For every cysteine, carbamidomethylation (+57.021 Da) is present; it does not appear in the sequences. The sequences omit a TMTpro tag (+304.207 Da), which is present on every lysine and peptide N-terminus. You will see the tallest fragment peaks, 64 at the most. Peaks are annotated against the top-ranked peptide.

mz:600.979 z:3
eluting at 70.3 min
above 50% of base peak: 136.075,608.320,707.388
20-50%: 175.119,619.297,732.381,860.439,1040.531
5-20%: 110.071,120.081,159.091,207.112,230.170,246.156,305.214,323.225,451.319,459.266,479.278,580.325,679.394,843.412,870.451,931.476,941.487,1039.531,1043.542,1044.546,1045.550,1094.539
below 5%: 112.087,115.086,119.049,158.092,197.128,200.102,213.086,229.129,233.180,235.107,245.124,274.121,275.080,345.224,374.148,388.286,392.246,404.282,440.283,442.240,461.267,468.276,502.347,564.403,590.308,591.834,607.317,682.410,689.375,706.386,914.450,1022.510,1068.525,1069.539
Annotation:
- 112.09: imm. R-NH3
- 136.08: imm. Y
- 158.09: y1-NH3
- 175.12: y1
- 200.10: int AQ
- 207.11: int YA-CO
- 229.13: y2-NH3
- 235.11: int YA
- 246.16: y2
- 274.12: int LC
- 275.08: int CN
- 305.21: tag ion
- 345.22: y3
- 374.15: int CNV
- 392.25: b1
- 442.24: y4-NH3
- 459.27: y4
- 461.27: b2-H2O
- 479.28: b2
- 580.33: a3
- 590.31: b3-H2O
- 608.32: b3
- 619.30: y5
- 679.39: a4
- 689.38: b4-H2O
- 707.39: b4
- 732.38: y6
- 843.41: y7-NH3
- 860.44: y7
- 870.45: b5
- 914.45: y8-NH3
- 931.48: y8
- 941.49: b6
- 1069.54: b7
- 1094.54: y9
First choice: SSEVYAQLCNVAR (almost certain)
Share of listed intensity explained: 74%
Cleavages seen: 12 of 12
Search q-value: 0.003
Source protein: Latent-transforming growth factor beta-binding protein 2 (LTBP2, Q14767)
Organism: Homo sapiens
Observed mass: 1799.915 Da
Residues the ladder does not order: none

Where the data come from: The biological source of the sample is Homo sapiens. Proteins were digested with trypsin. How were the spectra acquired? On Orbitrap Exploris 480, using HCD.